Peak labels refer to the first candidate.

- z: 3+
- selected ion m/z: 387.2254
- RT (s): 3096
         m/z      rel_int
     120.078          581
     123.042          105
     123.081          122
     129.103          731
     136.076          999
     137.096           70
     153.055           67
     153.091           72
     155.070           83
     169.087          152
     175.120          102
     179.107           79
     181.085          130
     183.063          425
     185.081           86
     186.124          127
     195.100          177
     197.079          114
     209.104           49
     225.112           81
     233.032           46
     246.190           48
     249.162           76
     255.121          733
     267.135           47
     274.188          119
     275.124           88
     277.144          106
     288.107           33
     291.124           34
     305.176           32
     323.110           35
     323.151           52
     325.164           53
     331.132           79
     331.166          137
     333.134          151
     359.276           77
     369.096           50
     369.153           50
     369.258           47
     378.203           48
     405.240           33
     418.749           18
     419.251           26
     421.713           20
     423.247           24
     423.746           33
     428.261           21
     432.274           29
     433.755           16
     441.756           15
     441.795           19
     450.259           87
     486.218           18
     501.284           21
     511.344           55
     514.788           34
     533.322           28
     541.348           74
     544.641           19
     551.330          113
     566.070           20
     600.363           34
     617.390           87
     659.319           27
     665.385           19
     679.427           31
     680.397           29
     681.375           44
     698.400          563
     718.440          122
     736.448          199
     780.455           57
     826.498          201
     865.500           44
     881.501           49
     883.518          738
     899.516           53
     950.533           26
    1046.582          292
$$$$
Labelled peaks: 267.14 [y2 +TF] | 551.33 [y4 +RK] | 698.40 [y5 +F] | 826.50 [y6 +K] | 883.52 [y7 +G] | 1046.58 [y8 +Y] | 305.18 [b5^2] | 378.20 [y3-NH3] | 533.32 [y4-H2O] | 680.40 [y5-H2O] | 681.38 [y5-NH3] | 405.24 [y6-NH3^2] | 865.50 [y7-H2O] | 514.79 [y8-H2O^2] | 249.16 [a2] | 432.27 [int. KFR] | 136.08 [imm Y]
Leading candidate: IYGKFRKTF
Est. probability: 0.99
Formula: C57H86N14O12
Calculated monoisotopic mass: 1158.6550 Da
Precursor mass error: -0.5 ppm
Matched intensity: 34%
Cleavages seen: 6 of 8
Neutral mass: 1158.654 Da

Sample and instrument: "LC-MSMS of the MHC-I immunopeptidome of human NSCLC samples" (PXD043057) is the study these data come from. The sample under study is from Homo sapiens. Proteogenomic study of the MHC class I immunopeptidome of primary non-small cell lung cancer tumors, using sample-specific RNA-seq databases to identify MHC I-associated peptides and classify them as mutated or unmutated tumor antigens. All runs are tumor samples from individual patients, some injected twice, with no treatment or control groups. Conditions of this sample: material: lung tumor tissue; clinical group: non-small cell lung carcinoma; extract: MHC class I immunoprecipitation (W6/32), eluted peptides. No protease was used to prepare these peptides. Tandem mass spectra were obtained on orbitrap.